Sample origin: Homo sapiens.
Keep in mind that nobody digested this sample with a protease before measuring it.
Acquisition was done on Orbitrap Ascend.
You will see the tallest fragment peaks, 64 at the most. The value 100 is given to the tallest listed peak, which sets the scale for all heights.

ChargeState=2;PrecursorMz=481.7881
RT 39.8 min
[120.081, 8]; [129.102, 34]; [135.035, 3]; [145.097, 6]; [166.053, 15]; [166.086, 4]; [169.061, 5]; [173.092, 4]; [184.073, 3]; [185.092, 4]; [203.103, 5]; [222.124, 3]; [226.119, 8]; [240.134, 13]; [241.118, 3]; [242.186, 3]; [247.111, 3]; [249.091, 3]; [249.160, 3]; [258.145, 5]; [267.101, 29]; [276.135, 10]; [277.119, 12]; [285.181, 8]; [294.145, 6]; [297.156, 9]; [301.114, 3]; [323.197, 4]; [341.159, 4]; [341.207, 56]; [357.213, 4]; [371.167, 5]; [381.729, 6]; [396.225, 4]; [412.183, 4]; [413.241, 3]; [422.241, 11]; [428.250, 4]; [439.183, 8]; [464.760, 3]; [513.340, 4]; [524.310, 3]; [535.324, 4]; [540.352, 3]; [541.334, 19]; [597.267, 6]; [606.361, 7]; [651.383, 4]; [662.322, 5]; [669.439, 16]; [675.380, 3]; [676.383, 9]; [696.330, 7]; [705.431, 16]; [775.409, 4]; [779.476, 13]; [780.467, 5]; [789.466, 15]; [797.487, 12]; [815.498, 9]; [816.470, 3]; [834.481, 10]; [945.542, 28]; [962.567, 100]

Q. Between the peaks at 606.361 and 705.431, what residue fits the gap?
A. That is a gap of 99.070, so it matches valine (V) (residue mass 99.068).

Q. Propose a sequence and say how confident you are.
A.
* KEVAIKQF (confident)

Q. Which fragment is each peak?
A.
immonium F: 120.081
y1: 166.086
b2-H2O: 240.134
b2-NH3: 241.118
b2: 258.145
y2-H2O: 276.135
y2-NH3: 277.119
y2: 294.145
b3: 357.213
int EVAI: 413.241
y3: 422.241
b4: 428.250
a5: 513.340
b5-NH3: 524.310
y4: 535.324
b5: 541.334
y5: 606.361
y6: 705.431
b7-H2O: 779.476
b7-NH3: 780.467
b7: 797.487
precursor: 962.567